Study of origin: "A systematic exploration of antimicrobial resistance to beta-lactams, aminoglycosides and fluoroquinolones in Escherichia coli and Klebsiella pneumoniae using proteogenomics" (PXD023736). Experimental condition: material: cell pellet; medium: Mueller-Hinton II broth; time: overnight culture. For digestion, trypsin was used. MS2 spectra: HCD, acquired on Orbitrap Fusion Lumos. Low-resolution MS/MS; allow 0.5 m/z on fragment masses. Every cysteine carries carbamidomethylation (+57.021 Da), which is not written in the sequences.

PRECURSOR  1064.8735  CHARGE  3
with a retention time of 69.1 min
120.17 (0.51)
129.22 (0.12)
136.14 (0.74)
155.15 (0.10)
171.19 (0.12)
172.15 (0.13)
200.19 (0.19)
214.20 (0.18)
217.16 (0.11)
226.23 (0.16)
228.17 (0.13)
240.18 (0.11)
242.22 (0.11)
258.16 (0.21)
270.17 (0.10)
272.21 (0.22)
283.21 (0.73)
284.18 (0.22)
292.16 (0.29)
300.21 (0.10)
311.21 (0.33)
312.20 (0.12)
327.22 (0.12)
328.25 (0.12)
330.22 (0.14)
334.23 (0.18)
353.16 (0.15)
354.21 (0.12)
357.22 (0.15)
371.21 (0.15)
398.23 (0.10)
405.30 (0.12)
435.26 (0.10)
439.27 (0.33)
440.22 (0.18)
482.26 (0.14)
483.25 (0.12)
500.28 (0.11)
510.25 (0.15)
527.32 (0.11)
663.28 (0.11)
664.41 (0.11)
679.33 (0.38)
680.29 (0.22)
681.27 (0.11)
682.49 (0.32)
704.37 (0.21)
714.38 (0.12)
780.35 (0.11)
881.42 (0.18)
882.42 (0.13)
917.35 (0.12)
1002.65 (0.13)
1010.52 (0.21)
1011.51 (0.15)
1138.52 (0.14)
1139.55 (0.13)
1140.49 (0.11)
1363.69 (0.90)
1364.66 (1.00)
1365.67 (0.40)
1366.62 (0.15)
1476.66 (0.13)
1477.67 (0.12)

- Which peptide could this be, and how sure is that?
  FYQASTSELYGLVQEIPQKETTPFYPR, 99%

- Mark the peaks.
  1363.69  y(11)
136.14  immonium Y
283.21  a(2)
120.17  immonium F
679.33  y(5)
311.21  b(2)
439.27  b(3)
682.49  y(11)++
272.21  y(2)
1010.52  y(8)
881.42  y(7)
1011.51  y(8) 13C
510.25  b(4)
482.26  a(4)
1138.52  y(9)
917.35  y(15)++
780.35  y(6)
435.26  y(3)

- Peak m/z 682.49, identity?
  Peak m/z 682.49 -> y(11)++: the last 11 residues (PQKETTPFYPR), charge 2+.

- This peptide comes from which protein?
  GDP-mannose 4,6-dehydratase (gmd, P0AC90), residues 128 to 154.